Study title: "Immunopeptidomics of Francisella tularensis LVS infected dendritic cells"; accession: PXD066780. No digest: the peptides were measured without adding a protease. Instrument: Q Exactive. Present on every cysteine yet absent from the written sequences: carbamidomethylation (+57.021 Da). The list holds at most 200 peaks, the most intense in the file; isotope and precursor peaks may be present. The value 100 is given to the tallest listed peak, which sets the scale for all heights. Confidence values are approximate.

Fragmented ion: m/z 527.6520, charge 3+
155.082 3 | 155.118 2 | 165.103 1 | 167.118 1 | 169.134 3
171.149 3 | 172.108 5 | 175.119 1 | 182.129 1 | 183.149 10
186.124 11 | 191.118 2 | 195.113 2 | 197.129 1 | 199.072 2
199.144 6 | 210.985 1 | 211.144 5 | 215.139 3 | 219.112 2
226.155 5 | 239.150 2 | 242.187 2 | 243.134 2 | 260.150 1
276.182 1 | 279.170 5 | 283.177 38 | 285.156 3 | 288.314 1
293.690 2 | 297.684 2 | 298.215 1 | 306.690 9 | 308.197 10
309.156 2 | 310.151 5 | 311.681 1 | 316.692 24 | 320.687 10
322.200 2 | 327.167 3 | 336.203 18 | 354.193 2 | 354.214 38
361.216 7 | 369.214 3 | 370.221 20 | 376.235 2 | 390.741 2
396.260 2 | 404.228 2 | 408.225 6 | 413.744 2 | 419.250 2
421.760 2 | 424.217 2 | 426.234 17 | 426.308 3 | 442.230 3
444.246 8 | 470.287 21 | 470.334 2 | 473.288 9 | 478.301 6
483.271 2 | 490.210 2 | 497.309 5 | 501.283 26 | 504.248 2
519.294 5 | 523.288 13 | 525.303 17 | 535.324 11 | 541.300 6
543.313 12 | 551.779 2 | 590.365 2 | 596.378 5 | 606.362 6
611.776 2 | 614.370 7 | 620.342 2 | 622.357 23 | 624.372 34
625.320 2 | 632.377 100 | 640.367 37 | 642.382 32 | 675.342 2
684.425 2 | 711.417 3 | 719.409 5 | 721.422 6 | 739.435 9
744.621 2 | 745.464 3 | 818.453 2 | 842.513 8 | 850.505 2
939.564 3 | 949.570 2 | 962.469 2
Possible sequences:
* ESKVVVPPLPGKAFL (prob. 99%)
Modifications: none
Calculated monoisotopic mass: 1579.9338 Da
Matched intensity: 67%
Bonds covered: 9 of 14
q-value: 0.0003
From protein: Sorting nexin-3 (Snx3, O70492)
Protein's organism: Mus musculus
Observed mass: 1579.934 Da
Order taken from the database: E1-V4, K12-A13, F14-L15
Peak labels: 155.082 internal-PG, 167.118 internal-PP-CO, 169.134 internal-VP-CO, 171.149 internal-VV-CO, 183.149 internal-PL-CO, 186.124 internal-GK, 191.118 internal-AF-CO, 195.113 internal-PP, 197.129 internal-VP, 199.072 b2-H2O, 199.144 internal-VV, 211.144 internal-PL, 219.112 internal-AF, 279.170 y2, 283.177 internal-PGK, 298.215 internal-VVV, 308.197 internal-PPL, 316.692 y6²⁺, 327.167 b3-H2O, 354.214 internal-PGKA, 361.216 b7-H2O²⁺, 370.221 b7²⁺, 396.260 internal-LPGK, 404.228 internal-GKAF, 421.760 y8²⁺, 426.234 b4-H2O, 426.308 internal-KVVV, 444.246 b4, 470.287 y9²⁺, 478.301 y4, 501.283 internal-PGKAF, 525.303 b5-H2O, 535.324 y5, 543.313 b5, 590.365 internal-PPLPGK, 624.372 b6-H2O, 632.377 y6, 642.382 b6, 721.422 b7-H2O, 739.435 b7, 745.464 y7, 842.513 y8, 939.564 y9, 949.570 b9